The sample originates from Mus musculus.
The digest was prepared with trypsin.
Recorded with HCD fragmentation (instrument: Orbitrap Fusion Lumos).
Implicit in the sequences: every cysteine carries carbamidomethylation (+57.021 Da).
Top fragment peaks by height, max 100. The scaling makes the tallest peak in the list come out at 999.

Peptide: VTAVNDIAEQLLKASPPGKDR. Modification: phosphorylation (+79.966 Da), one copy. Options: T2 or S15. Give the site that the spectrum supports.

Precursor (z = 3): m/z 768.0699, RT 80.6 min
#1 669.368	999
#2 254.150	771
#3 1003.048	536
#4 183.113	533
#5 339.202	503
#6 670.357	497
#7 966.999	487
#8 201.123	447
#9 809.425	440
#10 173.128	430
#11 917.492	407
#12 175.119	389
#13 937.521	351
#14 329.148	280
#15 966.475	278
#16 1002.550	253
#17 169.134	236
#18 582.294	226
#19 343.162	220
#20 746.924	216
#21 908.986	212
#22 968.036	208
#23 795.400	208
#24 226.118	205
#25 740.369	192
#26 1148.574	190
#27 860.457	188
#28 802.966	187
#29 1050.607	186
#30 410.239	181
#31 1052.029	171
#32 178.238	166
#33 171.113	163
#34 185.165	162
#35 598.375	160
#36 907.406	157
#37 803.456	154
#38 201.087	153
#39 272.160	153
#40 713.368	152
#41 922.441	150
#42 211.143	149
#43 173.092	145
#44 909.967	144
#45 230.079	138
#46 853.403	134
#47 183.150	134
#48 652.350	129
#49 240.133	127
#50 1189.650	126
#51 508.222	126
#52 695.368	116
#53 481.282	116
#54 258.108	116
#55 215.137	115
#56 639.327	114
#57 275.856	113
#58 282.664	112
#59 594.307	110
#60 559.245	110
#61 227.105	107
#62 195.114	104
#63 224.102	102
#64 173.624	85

b2+ at 201.123, y14++ at 795.400 and y17++ at 966.475 can be explained by S15 but not by T2. Result: site S15, VTAVNDIAEQLLKAS[Phospho]PPGKDR.

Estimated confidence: firm, 99%
Fragment matches:
  669.368 y6+
  254.150 b3-H2O+
  1003.048 y19-H3PO4++ isotope
  183.113 b2-H2O+
  201.123 b2+
  809.425 y8-H3PO4+
  173.128 a2+
  917.492 y17-H3PO4++
  175.119 y1+
  937.521 y9-H3PO4+
  329.148 internal VND
  966.475 y17++
  1002.550 y19-H3PO4++
  582.294 b6-H2O+
  343.162 internal NDI
  795.400 y14++
  1148.574 y10+
  860.457 y16-H3PO4++
  802.966 y15-H3PO4++
  1050.607 y10-H3PO4+
  171.113 internal AV
  907.406 y8+
  201.087 internal AE
  272.160 b3+
  173.092 internal TA
  230.079 internal ND
  652.350 y6-NH3+
  695.368 y12++
  258.108 internal EQ
  195.114 internal PP